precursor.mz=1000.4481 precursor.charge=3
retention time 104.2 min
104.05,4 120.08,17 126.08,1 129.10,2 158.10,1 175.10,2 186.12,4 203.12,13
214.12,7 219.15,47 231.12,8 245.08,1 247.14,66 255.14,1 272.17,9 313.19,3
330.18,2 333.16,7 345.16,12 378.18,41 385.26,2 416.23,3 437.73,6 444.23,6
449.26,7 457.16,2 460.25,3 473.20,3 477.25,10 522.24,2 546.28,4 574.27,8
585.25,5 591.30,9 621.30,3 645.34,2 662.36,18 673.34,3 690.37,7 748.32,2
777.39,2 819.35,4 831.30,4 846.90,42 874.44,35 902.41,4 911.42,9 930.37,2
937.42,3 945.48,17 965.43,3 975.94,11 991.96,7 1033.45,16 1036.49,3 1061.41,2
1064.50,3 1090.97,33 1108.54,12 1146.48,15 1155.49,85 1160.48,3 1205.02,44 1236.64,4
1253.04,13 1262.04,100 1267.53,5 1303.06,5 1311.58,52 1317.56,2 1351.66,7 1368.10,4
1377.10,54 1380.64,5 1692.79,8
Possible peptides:
1) FVMVNVEDDEEPEDDKYAPDGGYIPR: 99%
PTMs: none
Monoisotopic mass: 2998.3178 Da
Matched intensity: 92%
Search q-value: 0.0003
From protein: Thioredoxin domain-containing protein (HPBE_LOCUS14986, A0A183G1C9)
Protein positions: 66-91
Taxon: Heligmosomoides polygyrus
Fragment assignments: 104.05 = imm M | 120.08 = imm F | 186.12 = internal VN-CO | 203.12 = internal VM-CO | 214.12 = internal VN | 219.15 = a2 | 231.12 = internal VM | 245.08 = internal ED | 247.14 = b2 | 255.14 = y2-NH3 | 272.17 = y2 | 313.19 = internal VNV | 330.18 = internal VMV | 345.16 = internal MVN | 378.18 = b3 | 385.26 = y3 | 437.73 = y8++ | 444.23 = internal VMVN | 449.26 = a4 | 457.16 = internal PEDD | 460.25 = internal KYAP | 477.25 = b4 | 574.27 = b5-NH3 | 585.25 = internal PEDDK | 591.30 = b5 | 645.34 = y6-NH3 | 662.36 = y6 | 673.34 = b6-NH3 | 690.37 = b6 | 748.32 = internal PEDDKY | 777.39 = y7 | 846.90 = y15++ | 874.44 = y8 | 902.41 = y16-H2O++ | 911.42 = y16++ | 945.48 = y9 | 975.94 = y17++ | 1033.45 = y18++ | 1090.97 = y19++ | 1108.54 = y10 | 1146.48 = y20-H2O++ | 1155.49 = y20++ | 1205.02 = y21++ | 1236.64 = y11 | 1253.04 = y22-H2O++ | 1262.04 = y22++ | 1303.06 = y23-NH3++ | 1311.58 = y23++ | 1351.66 = y12 | 1368.10 = y24-H2O++ | 1377.10 = y24++ | 1692.79 = y15

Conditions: Sample: Heligmosomoides polygyrus bakeri. The study compares the excretory-secretory proteins of Heligmosomoides polygyrus bakeri fourth-stage larvae, males and females, that developed in mice with dextran sulphate sodium-induced colitis or in untreated control mice. Larvae were collected six days after infection, cultured by sex, and their secreted proteins identified by LC-MS/MS. Experimental condition: material: excretory-secretory products; time: L4 stage (6 days post infection). The protease used was trypsin. Measurements were performed with LTQ Orbitrap Elite as the instrument.